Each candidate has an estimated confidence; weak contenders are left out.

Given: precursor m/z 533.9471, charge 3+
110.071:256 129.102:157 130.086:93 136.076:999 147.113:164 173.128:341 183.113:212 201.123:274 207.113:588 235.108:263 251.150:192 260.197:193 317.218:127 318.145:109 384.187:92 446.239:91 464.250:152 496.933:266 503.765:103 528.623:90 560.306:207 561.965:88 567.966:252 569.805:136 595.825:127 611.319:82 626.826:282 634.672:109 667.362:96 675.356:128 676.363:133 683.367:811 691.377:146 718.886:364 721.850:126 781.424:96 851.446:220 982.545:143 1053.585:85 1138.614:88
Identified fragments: y3 384.187; y6 691.377; y9(2+) 569.805; y10(2+) 626.826; y11(2+) 683.367; y12(2+) 718.886; b2 235.108; a2 207.113; int LH 251.150; imm(H) 110.071; imm(Y) 136.076
Best candidate: YALNYQRPPLHID
P(correct): 0.99
Modified residues: none
Elemental formula: C74H110N20O20
Theoretical neutral mass: 1598.8205 Da
Share of listed intensity explained: 49%
Bonds covered: 6 of 12
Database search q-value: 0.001
Termini: one end was not made by the enzyme

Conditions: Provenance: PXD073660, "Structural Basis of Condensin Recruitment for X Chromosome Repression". The sample is from Caenorhabditis elegans. Protease for the digest: trypsin. Tandem mass spectra were obtained on Orbitrap Ascend.